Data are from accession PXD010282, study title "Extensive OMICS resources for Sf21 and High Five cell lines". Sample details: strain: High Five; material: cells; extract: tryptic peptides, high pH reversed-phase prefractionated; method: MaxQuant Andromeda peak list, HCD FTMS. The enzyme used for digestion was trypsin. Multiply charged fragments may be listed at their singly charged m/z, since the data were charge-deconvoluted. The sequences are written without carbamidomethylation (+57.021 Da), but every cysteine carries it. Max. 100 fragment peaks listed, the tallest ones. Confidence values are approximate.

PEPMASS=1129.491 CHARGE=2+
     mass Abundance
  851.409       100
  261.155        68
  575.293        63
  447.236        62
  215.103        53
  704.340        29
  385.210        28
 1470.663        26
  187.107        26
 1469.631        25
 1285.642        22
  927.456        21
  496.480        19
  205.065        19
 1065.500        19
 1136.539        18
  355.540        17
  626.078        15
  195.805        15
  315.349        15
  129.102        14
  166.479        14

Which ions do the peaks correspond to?
261.155 (y(2)+), 447.236 (y(3)+), 575.293 (y(4)+), 704.340 (y(5)+), 851.409 (y(6)+), 1065.500 (y(8)+), 1136.539 (y(9)+), 1469.631 (y(12)+), 215.103 (b(2)+), 385.210 (b(4)+), 129.102 (y(1)-H2O+), 187.107 (a(2)+), 205.065 (int. GM(ox))

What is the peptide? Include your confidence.
1. DVLGM(ox)EQGEM(ox)ADVFEQWNK (confidence 99%)

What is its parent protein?
phosphogluconate dehydrogenase (NADP(+)-dependent, decarboxylating) (L7QVN5, Trichoplusia ni), residues 11 to 29.

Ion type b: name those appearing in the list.
b2 and b4.